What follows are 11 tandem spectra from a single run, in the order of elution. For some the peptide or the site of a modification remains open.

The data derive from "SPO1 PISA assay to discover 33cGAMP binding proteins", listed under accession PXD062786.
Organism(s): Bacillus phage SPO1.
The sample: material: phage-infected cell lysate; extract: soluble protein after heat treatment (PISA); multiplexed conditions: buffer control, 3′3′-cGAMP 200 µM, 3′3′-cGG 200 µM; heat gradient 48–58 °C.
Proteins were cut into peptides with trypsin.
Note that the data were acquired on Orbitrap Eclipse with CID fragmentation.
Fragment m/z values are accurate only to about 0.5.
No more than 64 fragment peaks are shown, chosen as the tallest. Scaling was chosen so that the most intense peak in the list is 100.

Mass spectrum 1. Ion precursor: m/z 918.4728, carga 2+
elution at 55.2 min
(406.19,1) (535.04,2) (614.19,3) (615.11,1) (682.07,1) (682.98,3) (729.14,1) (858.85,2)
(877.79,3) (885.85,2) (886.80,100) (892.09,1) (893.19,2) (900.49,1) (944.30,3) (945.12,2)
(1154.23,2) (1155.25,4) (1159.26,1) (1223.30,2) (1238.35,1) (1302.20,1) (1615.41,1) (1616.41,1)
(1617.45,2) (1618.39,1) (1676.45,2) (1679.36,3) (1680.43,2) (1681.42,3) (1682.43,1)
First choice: (tmtpro)-TEM(ox)PISQDM(diox)K(tmtpro)
Posterior probability: 0.40
Other possibilities: something else (prob. 0.60)
Fragment assignments: 614.19 [y2+] | 615.11 [y2+ iso1] | 729.14 [y3+] | 944.30 [y5+] | 945.12 [y5+ iso1]

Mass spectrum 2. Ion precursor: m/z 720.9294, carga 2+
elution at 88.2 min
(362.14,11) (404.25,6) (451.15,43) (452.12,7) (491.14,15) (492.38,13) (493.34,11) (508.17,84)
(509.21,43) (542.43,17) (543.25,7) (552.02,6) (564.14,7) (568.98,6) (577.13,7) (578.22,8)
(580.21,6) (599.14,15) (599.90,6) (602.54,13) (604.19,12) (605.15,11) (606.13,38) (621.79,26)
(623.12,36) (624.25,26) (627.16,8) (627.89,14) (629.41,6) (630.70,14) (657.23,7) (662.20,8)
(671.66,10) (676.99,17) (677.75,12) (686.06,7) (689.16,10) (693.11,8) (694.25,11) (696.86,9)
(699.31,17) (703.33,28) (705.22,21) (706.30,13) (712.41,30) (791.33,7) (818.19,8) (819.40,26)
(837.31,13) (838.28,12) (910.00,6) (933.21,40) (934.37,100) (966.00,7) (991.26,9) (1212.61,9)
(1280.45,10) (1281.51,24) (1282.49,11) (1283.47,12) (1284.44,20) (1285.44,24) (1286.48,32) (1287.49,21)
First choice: (tmtpro)-GEITLN(deam)GK(tmtpro)
Posterior probability: 0.98
Fragment assignments: 362.14 [b1+] | 451.15 [y1+] | 452.12 [y1+ iso1] | 491.14 [b2+] | 508.17 [y2+] | 604.19 [b3+] | 606.13 [y3-NH3+] | 623.12 [y3+] | 705.22 [b4+] | 818.19 [b5+] | 837.31 [y5+]

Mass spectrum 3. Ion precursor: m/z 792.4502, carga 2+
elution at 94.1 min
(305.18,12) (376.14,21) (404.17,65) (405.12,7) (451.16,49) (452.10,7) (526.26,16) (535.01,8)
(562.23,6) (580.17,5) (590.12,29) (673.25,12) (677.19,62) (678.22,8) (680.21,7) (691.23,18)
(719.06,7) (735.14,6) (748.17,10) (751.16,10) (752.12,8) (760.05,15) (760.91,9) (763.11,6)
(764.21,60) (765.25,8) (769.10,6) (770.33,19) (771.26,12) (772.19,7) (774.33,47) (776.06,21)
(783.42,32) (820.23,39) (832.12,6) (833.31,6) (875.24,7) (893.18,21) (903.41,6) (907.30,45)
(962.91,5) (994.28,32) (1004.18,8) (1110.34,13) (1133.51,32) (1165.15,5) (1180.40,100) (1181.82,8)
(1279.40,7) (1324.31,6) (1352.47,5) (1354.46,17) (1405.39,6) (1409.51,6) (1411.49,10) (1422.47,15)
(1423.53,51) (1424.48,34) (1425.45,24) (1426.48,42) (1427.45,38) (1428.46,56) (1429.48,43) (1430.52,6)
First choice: (tmtpro)-VWTESPEK(tmtpro)
Posterior probability: 0.99
Fragment assignments: 376.14 [a1+] | 404.17 [b1+] | 405.12 [b1+ iso1] | 451.16 [y1+] | 452.10 [y1+ iso1] | 580.17 [y2+] | 590.12 [b2+] | 673.25 [b3-H2O+] | 677.19 [y3+] | 678.22 [y3+ iso1] | 691.23 [b3+] | 764.21 [y4+] | 765.25 [y4+ iso1] | 783.42 [prec-H2O++] | 820.23 [b4+] | 875.24 [y5-H2O+] | 893.18 [y5+] | 907.30 [b5+] | 994.28 [y6+] | 1133.51 [b7+] | 1180.40 [y7+]

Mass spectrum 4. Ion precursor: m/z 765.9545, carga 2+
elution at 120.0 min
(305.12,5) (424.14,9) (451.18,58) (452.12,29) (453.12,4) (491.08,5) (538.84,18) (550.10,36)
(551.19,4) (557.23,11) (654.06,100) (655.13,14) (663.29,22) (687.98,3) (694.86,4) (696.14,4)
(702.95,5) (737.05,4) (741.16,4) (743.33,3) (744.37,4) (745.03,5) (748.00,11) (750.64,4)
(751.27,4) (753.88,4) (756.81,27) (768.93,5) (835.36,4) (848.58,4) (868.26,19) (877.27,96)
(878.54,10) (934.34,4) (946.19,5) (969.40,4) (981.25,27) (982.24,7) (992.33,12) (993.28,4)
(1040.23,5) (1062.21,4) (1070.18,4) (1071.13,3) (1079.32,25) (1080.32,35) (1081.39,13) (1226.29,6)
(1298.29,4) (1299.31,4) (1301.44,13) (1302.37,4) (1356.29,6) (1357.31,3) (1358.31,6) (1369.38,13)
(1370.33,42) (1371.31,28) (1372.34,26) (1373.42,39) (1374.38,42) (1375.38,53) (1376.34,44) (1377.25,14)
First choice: (tmtpro)-FSN(deam)DVIVK(tmtpro)
Posterior probability: 0.98
Fragment assignments: 424.14 [a1+] | 451.18 [y1+] | 538.84 [b2+] | 550.10 [y2+] | 551.19 [y2+ iso1] | 654.06 [b3+] | 655.13 [b3+ iso1] | 663.29 [y3+] | 741.16 [a4+] | 744.37 [y4-H2O+] | 751.27 [b4-H2O+] | 756.81 [prec-H2O++] | 768.93 [b4+] | 868.26 [b5+] | 877.27 [y5+] | 981.25 [b6+] | 982.24 [b6+ iso1] | 992.33 [y6+] | 993.28 [y6+ iso1] | 1079.32 [y7+] | 1080.32 [b7+] | 1081.39 [b7+ iso1]

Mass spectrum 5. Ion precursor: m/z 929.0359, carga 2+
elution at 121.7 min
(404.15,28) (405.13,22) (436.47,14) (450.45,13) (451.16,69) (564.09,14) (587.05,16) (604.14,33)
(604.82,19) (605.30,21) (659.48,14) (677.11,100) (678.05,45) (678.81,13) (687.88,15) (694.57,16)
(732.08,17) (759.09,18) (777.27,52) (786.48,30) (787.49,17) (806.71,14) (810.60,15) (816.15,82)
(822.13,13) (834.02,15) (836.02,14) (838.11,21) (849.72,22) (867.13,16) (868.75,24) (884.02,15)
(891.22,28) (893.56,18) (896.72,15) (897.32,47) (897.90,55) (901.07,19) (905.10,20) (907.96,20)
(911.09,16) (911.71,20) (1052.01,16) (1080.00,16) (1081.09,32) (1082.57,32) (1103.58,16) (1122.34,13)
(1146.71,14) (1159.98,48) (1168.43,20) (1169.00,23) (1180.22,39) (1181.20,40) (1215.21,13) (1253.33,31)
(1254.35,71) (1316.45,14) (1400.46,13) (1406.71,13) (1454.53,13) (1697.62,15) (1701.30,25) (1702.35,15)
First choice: (tmtpro)-VTVPTYDVPEK(tmtpro) picked at isotope +1
Posterior probability: 0.25
Other possibilities: something else (prob. 0.75)
Fragment assignments: 404.15 [b1+] | 451.16 [y1+] | 604.14 [b3+] | 677.11 [y3+] | 678.05 [y3+ iso1] | 891.22 [y5+]

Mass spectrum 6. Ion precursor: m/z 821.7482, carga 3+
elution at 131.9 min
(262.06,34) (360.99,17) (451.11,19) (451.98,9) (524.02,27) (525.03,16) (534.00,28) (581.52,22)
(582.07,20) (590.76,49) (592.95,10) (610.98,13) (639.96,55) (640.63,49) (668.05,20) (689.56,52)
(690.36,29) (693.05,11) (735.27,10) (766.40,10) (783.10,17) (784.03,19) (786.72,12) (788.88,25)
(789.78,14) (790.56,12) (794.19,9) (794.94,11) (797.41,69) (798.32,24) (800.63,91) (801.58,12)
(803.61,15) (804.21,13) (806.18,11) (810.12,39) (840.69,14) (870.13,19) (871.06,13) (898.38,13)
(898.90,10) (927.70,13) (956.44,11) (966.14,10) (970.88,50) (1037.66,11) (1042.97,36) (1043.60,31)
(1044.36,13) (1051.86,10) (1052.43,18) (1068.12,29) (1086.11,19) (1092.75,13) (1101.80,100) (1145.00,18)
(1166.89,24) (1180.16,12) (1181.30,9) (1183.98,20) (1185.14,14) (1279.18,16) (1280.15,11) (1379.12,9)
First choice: (tmtpro)-FVNEGDTLVVNTSDGSYVSR
Posterior probability: 0.99
Fragment assignments: 262.06 [y2+] | 360.99 [y3+] | 524.02 [y4+] | 590.76 [b8++] | 592.95 [y11++ or y5-H2O+] | 610.98 [y5+] | 668.05 [y6+] | 689.56 [b10++] | 783.10 [y7+] | 794.19 [b4+] | 797.41 [b12++] | 840.69 [b13++] | 870.13 [y8+] | 871.06 [y8+ iso1] | 898.38 [b14++] | 966.14 [b6+] | 970.88 [b16++] | 1042.97 [b17-H2O++] | 1051.86 [b17++] | 1101.80 [b18++] | 1145.00 [b19++]

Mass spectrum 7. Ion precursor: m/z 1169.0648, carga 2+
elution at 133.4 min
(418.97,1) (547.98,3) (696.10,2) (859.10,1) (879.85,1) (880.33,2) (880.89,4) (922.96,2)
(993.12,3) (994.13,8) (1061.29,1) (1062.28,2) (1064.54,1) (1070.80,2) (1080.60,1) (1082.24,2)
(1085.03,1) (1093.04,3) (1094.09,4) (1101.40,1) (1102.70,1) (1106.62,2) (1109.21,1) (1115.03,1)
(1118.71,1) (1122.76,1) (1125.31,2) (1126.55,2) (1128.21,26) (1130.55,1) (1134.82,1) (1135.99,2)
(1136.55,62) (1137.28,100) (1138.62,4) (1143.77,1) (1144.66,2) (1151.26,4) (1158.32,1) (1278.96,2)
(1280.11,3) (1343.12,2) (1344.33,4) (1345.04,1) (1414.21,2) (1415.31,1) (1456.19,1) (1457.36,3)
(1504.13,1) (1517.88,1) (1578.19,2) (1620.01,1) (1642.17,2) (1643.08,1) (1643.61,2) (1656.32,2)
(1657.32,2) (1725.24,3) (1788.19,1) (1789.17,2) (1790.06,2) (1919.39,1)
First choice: (tmtpro)-NEFGQLGESFNEM(ox)SASLR picked at isotope +1
Posterior probability: 0.30
Other possibilities: something else (prob. 0.70)
Fragment assignments: -

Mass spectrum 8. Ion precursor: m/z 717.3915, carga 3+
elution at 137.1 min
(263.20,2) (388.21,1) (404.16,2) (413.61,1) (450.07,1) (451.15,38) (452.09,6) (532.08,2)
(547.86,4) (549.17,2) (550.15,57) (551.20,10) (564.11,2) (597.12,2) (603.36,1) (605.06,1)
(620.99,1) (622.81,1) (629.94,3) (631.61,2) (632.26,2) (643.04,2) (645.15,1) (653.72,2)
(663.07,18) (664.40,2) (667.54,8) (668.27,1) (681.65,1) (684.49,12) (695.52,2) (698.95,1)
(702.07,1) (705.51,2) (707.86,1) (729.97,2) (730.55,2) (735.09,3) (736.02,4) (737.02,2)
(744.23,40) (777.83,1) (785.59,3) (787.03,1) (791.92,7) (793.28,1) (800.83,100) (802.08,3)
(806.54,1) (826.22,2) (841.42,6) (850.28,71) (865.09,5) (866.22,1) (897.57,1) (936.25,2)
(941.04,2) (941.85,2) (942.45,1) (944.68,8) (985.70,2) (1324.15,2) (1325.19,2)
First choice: (tmtpro)-VQGFEAGTDDYIVK(tmtpro)
Posterior probability: 0.99
Fragment assignments: 404.16 [b1+] | 451.15 [y1+] | 452.09 [y1+ iso1] | 532.08 [b2+] | 547.86 [b8++] | 550.15 [y2+] | 551.20 [y2+ iso1] | 663.07 [y3+ or b10++] | 735.09 [b11-H2O++] | 736.02 [b4+] | 737.02 [b4+ iso1] | 744.23 [b11++] | 791.92 [b12-H2O++] | 800.83 [b12++] | 841.42 [b13-H2O++] | 850.28 [b13++]

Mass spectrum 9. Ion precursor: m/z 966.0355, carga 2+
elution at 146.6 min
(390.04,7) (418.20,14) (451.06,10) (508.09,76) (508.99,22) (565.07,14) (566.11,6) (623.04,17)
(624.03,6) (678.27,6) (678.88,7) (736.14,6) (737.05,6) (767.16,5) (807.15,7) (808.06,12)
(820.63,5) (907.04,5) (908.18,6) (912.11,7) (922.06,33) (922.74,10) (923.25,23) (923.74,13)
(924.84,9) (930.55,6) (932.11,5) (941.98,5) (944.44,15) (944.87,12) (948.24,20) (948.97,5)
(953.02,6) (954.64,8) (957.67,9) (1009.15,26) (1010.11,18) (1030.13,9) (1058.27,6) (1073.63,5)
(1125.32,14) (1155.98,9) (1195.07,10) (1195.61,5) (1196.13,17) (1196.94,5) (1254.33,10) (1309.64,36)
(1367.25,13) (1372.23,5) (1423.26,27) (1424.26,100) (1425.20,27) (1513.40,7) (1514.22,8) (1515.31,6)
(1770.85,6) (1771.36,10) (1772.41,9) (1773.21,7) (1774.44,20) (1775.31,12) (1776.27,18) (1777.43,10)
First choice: (tmtpro)-LFIEDSGELN(deam)GK(tmtpro)
Posterior probability: 0.98
Fragment assignments: 390.04 [a1+] | 418.20 [b1+] | 451.06 [y1+] | 508.09 [y2+] | 508.99 [y2+ iso1] | 565.07 [b2+] | 566.11 [b2+ iso1] | 623.04 [y3+] | 624.03 [y3+ iso1] | 678.27 [b3+] | 736.14 [y4+] | 807.15 [b4+] | 922.06 [y6+] | 1009.15 [y7+ or b6+] | 1423.26 [b10+] | 1513.40 [y11+]

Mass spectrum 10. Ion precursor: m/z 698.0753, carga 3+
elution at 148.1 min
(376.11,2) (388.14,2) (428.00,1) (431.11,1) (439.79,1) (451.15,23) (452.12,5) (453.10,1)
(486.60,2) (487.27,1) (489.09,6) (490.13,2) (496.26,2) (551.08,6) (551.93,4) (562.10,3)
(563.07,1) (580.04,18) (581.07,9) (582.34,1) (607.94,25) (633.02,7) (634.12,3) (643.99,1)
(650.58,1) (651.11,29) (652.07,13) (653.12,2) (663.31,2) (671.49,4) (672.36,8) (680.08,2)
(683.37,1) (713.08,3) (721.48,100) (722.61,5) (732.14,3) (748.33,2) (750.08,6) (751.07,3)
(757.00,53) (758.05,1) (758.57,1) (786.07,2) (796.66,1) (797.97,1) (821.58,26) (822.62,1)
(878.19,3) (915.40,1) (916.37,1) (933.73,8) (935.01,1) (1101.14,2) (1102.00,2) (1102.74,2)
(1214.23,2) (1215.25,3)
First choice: (tmtpro)-ALPISEGELQVAEK(tmtpro)
Posterior probability: 0.99
Fragment assignments: 376.11 [b1+] | 451.15 [y1+] | 452.12 [y1+ iso1] | 486.60 [b7++] | 489.09 [b2+] | 490.13 [b2+ iso1] | 551.08 [b8++] | 562.10 [y2-H2O+] | 563.07 [y2-H2O+ iso1] | 580.04 [y2+] | 607.94 [b9++] | 651.11 [y3+] | 652.07 [y3+ iso1] | 721.48 [b11++] | 732.14 [y4-H2O+] | 750.08 [y4+] | 751.07 [y4+ iso1] | 757.00 [b12++] | 821.58 [b13++] | 878.19 [y5+]

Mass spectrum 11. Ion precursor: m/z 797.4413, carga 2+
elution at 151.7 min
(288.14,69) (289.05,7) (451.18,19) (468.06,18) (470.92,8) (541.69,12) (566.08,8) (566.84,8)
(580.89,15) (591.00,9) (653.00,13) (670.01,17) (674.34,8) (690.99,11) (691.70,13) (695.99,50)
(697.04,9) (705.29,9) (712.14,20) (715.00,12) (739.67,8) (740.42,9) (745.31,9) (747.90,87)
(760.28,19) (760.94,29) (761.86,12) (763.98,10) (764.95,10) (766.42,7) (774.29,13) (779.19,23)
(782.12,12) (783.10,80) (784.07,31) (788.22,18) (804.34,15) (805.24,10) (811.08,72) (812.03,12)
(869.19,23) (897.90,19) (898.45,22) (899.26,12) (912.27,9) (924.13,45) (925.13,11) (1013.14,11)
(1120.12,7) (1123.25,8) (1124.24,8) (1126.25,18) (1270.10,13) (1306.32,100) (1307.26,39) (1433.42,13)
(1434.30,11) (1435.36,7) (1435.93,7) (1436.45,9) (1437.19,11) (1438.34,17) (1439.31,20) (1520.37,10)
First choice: (tmtpro)-YLDDIPVADIR
Posterior probability: 0.98
Fragment assignments: 468.06 [b1+] | 580.89 [b2+] | 653.00 [y6-NH3+] | 670.01 [y6+] | 695.99 [b3+] | 697.04 [b3+ iso1] | 783.10 [y7+] | 784.07 [y7+ iso1] | 788.22 [prec-H2O++] | 811.08 [b4+] | 812.03 [b4+ iso1] | 924.13 [b5+] | 925.13 [b5+ iso1] | 1013.14 [y9+] | 1126.25 [y10+] | 1306.32 [b9+] | 1307.26 [b9+ iso1]